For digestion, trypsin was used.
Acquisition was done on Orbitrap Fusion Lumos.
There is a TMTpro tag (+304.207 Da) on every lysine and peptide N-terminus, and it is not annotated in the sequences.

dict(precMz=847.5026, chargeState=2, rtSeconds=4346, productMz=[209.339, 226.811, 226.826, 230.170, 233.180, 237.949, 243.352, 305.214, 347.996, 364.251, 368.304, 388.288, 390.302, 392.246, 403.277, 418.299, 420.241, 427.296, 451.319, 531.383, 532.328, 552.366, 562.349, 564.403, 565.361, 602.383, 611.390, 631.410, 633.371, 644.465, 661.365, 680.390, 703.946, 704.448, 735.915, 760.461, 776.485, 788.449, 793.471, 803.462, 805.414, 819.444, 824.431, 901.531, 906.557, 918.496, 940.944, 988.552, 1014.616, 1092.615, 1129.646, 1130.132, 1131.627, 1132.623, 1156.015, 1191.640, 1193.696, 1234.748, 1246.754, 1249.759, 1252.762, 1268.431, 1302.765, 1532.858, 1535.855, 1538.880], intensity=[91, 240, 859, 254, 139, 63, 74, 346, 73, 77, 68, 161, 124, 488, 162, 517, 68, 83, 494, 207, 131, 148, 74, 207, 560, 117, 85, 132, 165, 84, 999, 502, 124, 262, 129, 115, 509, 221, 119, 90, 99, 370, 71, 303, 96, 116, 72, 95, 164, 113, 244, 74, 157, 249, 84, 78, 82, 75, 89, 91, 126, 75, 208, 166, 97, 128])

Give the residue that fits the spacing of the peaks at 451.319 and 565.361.
Measured gap 114.042 versus residue mass 114.043: a match to asparagine (N).

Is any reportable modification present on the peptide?
Yes (deamidation on N8).

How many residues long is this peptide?
The peptide is 10 residues long.

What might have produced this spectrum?
1) SPIGELIN(deam)NK, 99%

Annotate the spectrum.
y(1) = 451.319, y(2) = 565.361, y(3) = 680.390, y(4) = 793.471, y(5) = 906.557, y(7) = 1092.615, y(9) = 1302.765, b(1) = 392.246, b(3) = 602.383, b(5) = 788.449, b(6) = 901.531, b(7) = 1014.616, b(8) = 1129.646, a(1) = 364.251, whole tag = 305.214

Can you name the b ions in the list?
b1, b3, b5, b6, b7 and b8.

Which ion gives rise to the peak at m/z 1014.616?
Peak at m/z 1014.616, assigned b(7): the first 7 residues (SPIGELI), charge 1+.